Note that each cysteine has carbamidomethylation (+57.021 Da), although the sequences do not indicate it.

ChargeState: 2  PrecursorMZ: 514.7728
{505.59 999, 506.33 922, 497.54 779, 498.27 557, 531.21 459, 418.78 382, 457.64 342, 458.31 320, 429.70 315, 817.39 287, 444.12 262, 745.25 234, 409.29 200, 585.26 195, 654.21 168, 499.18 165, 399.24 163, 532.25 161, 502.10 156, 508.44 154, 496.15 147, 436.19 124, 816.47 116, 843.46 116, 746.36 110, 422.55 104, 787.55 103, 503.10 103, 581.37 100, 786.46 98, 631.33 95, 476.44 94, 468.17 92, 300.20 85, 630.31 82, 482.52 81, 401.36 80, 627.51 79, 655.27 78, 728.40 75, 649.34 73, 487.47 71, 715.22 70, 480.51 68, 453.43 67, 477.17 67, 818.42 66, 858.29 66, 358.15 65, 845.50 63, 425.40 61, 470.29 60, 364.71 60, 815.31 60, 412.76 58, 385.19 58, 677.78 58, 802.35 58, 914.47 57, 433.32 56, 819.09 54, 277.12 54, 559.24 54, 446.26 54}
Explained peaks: 399.24 (b4), 429.70 (y8++), 444.12 (y4), 470.29 (a5), 498.27 (b5), 499.18 (b5 iso1), 505.59 (precursor-H2O++), 531.21 (y5), 532.25 (y5 iso1), 585.26 (b6), 630.31 (y6), 745.25 (y7), 746.36 (y7 iso1), 858.29 (y8)
Candidate: GLIDVSPDGR
Assignment confidence: 0.99
Next best: nothing close
Modifications: none
Elemental formula: C43H73N13O16
Intensity explained: 36%
Cleavages seen: 5 of 9
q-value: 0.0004
Protein's organism: Ceratopteris richardii
Order not shown by the fragments: G1-L2, P7-R10

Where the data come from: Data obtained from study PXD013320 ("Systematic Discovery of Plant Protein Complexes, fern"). The analysed material came from Ceratopteris richardii. Sample details: run type: fraction series; material: frond extract; extract: native extract, size exclusion chromatography. The peptides result from digestion with trypsin. For these measurements the instrument was Orbitrap Fusion. Fragment m/z values are accurate only to about 0.5.